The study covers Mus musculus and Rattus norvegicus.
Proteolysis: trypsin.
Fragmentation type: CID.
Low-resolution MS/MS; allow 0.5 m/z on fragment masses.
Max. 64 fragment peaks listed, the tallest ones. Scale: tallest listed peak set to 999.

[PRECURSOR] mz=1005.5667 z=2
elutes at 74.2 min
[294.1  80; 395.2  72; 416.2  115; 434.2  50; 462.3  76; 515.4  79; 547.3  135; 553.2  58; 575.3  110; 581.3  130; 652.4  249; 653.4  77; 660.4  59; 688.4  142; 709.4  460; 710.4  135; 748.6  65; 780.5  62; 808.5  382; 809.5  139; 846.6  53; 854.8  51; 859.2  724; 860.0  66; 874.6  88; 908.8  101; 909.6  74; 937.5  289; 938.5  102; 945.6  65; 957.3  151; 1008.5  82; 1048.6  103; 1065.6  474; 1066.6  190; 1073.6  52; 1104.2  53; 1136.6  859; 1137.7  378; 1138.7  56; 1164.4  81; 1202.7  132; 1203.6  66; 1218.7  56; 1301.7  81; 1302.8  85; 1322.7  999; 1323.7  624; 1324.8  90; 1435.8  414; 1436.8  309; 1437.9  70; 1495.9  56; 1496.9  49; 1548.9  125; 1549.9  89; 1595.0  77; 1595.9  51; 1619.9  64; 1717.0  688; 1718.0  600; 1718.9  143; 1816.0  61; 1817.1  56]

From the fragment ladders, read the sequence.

For precursor m/z 1005.5667 and charge 2+: neutral mass 2009.119 Da.

The y series goes from the C-terminus, and its starting value is water plus a proton (19.018):
y(n) 416.2: +397.2 = an unresolved gap
y(n) 515.4: +99.2 = V
y(n) 652.4: +137.0 = H
y(n) 709.4: +57.0 = G
y(n) 808.5: +99.1 = V
y(n) 937.5: +129.0 = E
y(n) 1065.6: +128.1 = K/Q
y(n) 1136.6: +71.0 = A
y(n) 1322.7: +186.1 = W
y(n) 1435.8: +113.1 = L/I
y(n) 1548.9: +113.1 = L/I
y(n) 1619.9: +71.0 = A
y(n) 1717.0: +97.1 = P
y(n) 1816.0: +99.0 = V
MH+ minus the last y ion: 194.1 = a gap that fits G + H, or P + P (order open)

Beginning at a proton (1.007), read the b ions from the N-terminus:
b(n) 294.1: +293.1 = a gap that fits H + R (order open)
b(n) 462.3: +168.2 = a gap that fits A + P (order open)
b(n) 575.3: +113.0 = L/I
b(n) 688.4: +113.1 = L/I
b(n) 874.6: +186.2 = W
b(n) 945.6: +71.0 = A
b(n) 1073.6: +128.0 = K/Q
b(n) 1202.7: +129.1 = E
b(n) 1301.7: +99.0 = V
b(n) 1495.9: +194.2 = a gap that fits G + H, or P + P (order open)
b(n) 1595.0: +99.1 = V
Taking water and the last b ion from MH+ leaves 397.1 = an unresolved gap

From these steps alone: <gap 194.1>VPALLWA(K/Q)EVGHV<gap 397.2>. Mass does not tell L from I, so L stands for either.

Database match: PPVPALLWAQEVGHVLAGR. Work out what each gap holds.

The gap of 194.1 is PP, calculated 194.106.
The gap of 397.2 is LAGR, calculated 397.244.
Whole peptide: calculated 2009.121 Da, measured 2009.119.

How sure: 99%
Peak annotations:
ion	m/z
b3	294.1
y4	416.2
a5	434.2
b5	462.3
y5	515.4
a6	547.3
b6	575.3
y6	652.4
y6 isotope	653.4
a7	660.4
b7	688.4
y7	709.4
y7 isotope	710.4
b14(2+)	748.6
y8	808.5
y8 isotope	809.5
a8	846.6
y16(2+)	859.2
b8	874.6
y17(2+)	908.8
y9	937.5
y9 isotope	938.5
b9	945.6
y18(2+)	957.3
y10-17	1048.6
y10	1065.6
y10 isotope	1066.6
b10	1073.6
y11	1136.6
y11 isotope	1137.7
b11	1202.7
b11 isotope	1203.6
b12	1301.7
y12	1322.7
y12 isotope	1323.7
y13	1435.8
y13 isotope	1436.8
b14	1495.9
b14 isotope	1496.9
y14	1548.9
y14 isotope	1549.9
b15	1595.0
b15 isotope	1595.9
y15	1619.9
y16	1717.0
y16 isotope	1718.0
y17	1816.0
y17 isotope	1817.1